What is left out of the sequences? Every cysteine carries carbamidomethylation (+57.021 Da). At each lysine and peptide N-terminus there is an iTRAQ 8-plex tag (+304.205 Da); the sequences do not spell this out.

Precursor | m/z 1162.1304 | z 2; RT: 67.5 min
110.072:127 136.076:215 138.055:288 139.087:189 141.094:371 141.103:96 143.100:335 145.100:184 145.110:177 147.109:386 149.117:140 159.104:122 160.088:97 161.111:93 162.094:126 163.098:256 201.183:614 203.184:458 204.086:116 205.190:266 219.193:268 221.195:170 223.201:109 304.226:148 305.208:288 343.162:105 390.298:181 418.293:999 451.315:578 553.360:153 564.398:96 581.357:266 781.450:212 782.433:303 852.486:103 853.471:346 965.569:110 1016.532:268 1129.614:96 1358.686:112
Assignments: 451.315 -> y_1+ +K | 564.398 -> y_2+ +I | 781.450 -> y_4+ +GC | 852.486 -> y_5+ +A | 965.569 -> y_6+ +L | 418.293 -> b_1+ +L | 581.357 -> b_2+ +Y | 782.433 -> b_4+ +SN | 853.471 -> b_5+ +A | 1016.532 -> b_6+ +Y | 1129.614 -> b_7+ +L | 1358.686 -> b_9+ +ND | 390.298 -> a_1+ | 553.360 -> a_2+ | 343.162 -> internal LND | 136.076 -> imm Y | 305.208 -> intact tag
ID: LYSNAYLNDLAGCIK - 0.99
Precursor error: -1.8 ppm
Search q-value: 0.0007
Protein's organism: Homo sapiens
Measured neutral mass: 2322.246 Da
Order taken from the database: S3-N4, N8-D9, G12-C13

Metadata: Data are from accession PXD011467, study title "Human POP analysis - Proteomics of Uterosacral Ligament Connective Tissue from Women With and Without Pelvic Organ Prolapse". Sample from Homo sapiens. Recorded for this sample: material: uterosacral ligament connective tissue. Digestion protease: trypsin. Instrument | Q Exactive.